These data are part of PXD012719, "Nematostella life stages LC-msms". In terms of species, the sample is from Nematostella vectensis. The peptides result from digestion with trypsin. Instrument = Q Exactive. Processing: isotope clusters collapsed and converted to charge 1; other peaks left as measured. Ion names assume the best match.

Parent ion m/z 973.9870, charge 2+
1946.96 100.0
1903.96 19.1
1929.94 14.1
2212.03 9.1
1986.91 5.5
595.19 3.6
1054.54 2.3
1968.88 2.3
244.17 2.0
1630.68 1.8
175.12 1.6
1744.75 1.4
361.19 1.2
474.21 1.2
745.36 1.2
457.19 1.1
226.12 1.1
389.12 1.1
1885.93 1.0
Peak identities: 1946.96 [parent], 1054.54 [y9-17], 175.12 [y1], 361.19 [b3], 745.36 [b8]
Likeliest peptide: [+43.0058]-FLGAAGNAMPTSC[+57.0215]VPVRR
Reliability: long shot, 35%
Neutral mass: 1945.959 Da